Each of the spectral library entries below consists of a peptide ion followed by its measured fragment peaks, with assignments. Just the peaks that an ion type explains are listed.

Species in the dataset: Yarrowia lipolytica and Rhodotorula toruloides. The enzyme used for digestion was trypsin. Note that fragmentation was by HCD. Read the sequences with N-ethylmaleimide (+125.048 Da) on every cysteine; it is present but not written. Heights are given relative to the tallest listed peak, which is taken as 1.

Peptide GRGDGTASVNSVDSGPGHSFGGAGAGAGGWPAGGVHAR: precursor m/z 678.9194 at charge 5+
110.070:0.03 imm H
129.065:0.02 GA internal
141.102:0.03 PA-CO internal
159.077:0.03 GT internal
159.091:0.29 imm W
159.112:0.04 SV-CO internal
169.096:0.02 PA internal
175.118:0.06 y1
186.086:0.05 GGA internal
187.107:0.03 SV internal
202.082:0.04 NS internal
214.118:0.03 VN internal
283.139:0.04 PAGG internal
298.668:0.03 y6^2
301.153:0.02 SVN internal
342.657:0.04 b8-H2O^2
382.712:0.54 y8^2
392.190:0.04 b9-H2O^2
401.195:0.05 b9^2
429.187:0.02 GHSF internal
467.245:0.03 y9-NH3^2
475.752:0.05 y9^2
492.729:0.10 b11-H2O^2
501.736:0.07 b11^2
532.774:0.06 y11^2
544.245:0.05 b6
596.327:0.14 y6
596.805:0.05 y13^2
615.286:0.10 b7
667.365:0.12 y7
684.307:0.19 b8-H2O
690.983:0.04 b23^3
702.319:0.20 b8
729.325:0.09 b16^2
764.023:0.07 y26^3
764.418:1.00 y8
773.390:0.08 a9
783.373:0.02 b9-H2O
801.387:0.19 b9
826.381:0.02 b18^2
864.066:0.03 y29^3
915.429:0.08 b10
950.483:0.04 y9
984.446:0.07 b11-H2O
1000.451:0.04 b22^2
1002.464:0.07 b11
1007.509:0.05 y10
1027.445:0.04 b23-NH3^2
1055.968:0.03 b24-NH3^2
1135.583:0.02 y12
1145.537:0.04 y26^2
1155.498:0.03 b27-NH3^2
1192.595:0.03 y13
1221.044:0.03 b29^2
Estimated confidence: 0.99

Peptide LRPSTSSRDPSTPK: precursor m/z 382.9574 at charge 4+
129.102:0.22 y1-H2O
130.086:0.07 y1-NH3
147.112:0.19 y1
226.154:0.16 y2-H2O
244.165:0.73 y2
253.165:1.00 b2-NH3
270.192:0.39 b2
345.214:0.16 y3
426.282:0.08 a4
436.267:0.24 b4-H2O
444.229:0.25 y8^2
446.201:0.36 SSRD internal
454.277:0.20 b4
487.750:0.49 y9^2
500.763:0.18 b9^2
529.298:0.25 y5
537.319:0.14 b5-H2O
538.278:0.09 y10^2
583.791:0.09 b11-H2O^2
Estimated confidence: 0.99